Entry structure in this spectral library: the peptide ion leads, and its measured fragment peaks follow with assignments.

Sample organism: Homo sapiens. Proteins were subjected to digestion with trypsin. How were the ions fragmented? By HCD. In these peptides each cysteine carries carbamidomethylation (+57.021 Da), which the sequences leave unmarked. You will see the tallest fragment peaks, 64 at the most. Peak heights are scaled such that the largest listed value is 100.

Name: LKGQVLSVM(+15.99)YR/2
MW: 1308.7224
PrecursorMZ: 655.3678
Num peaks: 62
129.10 100
168.11 1
175.12 6 y1
186.09 5 internal-GQ
186.12 1 internal-KG
197.17 10
207.15 1
214.12 4
225.16 5 b2-NH3
242.16 2
242.19 40 b2
281.20 1 b3-H2O
285.16 7 internal-GQV
297.16 2
299.21 4 b3
314.18 1 internal-KGQ
316.23 2
321.15 1 y2-NH3
325.15 7
338.18 2 y2
342.18 6
356.07 1
357.07 1
396.22 1
398.24 3 internal-GQVL
410.24 4 b4-NH3
413.25 4 internal-KGQV
421.22 3 y3-CH4SO
423.24 2
424.22 1
427.27 5 b4
441.24 8
485.22 7 y3
498.34 2 a5
509.31 5 b5-NH3
520.29 2 y4-CH4SO
526.33 19 b5
554.33 1
584.29 8 y4
598.82 2 y10^2
599.33 2
607.32 7 y5-CH4SO
623.37 6 precursor-CH4SO^2
639.42 12 b6
671.32 28 y5
720.41 16 y6-CH4SO
784.26 2
784.40 47 y6
819.47 9 y7-CH4SO
825.52 2 b8
850.60 1
857.44 1
883.47 27 y7
908.55 1
947.53 2 y8-CH4SO
987.51 1
1004.55 35 y9-CH4SO
1011.52 7 y8
1051.52 2 y9-NH3
1068.55 72 y9
1313.89 1
1320.75 1
Estimated confidence: very high, 99%

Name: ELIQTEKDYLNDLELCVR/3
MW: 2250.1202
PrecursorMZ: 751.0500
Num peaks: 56
110.05 6
114.61 6
115.84 5
116.96 6
120.08 24
121.72 6
125.07 6
129.10 9
136.08 85 Y immonium
136.08 7
159.09 10
164.59 9
175.12 16 y1
177.13 8
201.12 21
215.14 61 a2
242.15 21 internal-IQ
243.14 82 b2
251.10 15 internal-DY-CO
279.10 19 internal-DY
284.01 13
297.20 11
305.44 12
313.03 25
343.16 16 internal-LND
356.22 10 b3
397.20 39
434.22 19 y3
509.99 13
547.31 55 y4
585.73 13
586.31 12
676.35 90 y5
686.81 14
689.16 13
715.35 17
730.38 12
736.08 12
742.36 56
742.86 100
788.41 14 b13^2
789.44 56 y6
815.86 12
825.39 12
884.42 16
885.44 24
904.46 43 y7
938.83 13
940.47 20 b8-NH3
948.47 23 y15^2
956.93 16
958.47 18
962.99 17
1018.51 54 y8
1102.56 17
1120.57 17 b9
Estimated confidence: very high, 99%